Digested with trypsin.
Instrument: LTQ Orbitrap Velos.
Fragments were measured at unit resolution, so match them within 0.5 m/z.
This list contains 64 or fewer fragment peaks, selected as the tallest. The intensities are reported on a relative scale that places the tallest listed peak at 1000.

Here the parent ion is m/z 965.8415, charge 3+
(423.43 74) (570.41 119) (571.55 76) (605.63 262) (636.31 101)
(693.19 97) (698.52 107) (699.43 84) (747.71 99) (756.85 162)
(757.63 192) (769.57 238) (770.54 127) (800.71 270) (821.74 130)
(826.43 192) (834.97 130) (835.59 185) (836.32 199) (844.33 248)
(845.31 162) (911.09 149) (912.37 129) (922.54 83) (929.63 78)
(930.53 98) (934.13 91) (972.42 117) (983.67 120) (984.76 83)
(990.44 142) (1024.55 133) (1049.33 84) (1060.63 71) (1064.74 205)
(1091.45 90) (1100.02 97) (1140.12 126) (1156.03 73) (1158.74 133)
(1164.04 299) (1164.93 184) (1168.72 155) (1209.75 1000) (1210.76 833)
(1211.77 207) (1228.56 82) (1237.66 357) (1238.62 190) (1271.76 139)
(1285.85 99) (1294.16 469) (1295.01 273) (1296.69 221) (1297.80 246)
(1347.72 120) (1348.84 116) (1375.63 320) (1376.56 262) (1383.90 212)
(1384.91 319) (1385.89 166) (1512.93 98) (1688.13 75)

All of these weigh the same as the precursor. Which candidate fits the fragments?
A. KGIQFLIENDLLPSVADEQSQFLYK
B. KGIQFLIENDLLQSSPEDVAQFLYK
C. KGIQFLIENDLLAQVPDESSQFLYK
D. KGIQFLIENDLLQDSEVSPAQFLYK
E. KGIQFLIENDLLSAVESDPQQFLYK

B.

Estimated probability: 0.99
Peak assignments:
423.43: y3
570.41: y4
605.63: y10^2
693.19: b12^2
698.52: y5
756.85: y13^2 or b13^2
769.57: y6
770.54: y6 M+1
800.71: b7 or b14^2
844.33: b15^2
929.63: b8
983.67: y8
984.76: y8 M+1
1100.02: b20^2
1158.74: b10
1164.04: b21^2
1209.75: y10
1210.76: y10 M+1
1271.76: b11
1294.16: b23^2
1296.69: y11
1375.63: b24^2
1383.90: y12
1384.91: b12
1385.89: b12 M+1
1512.93: b13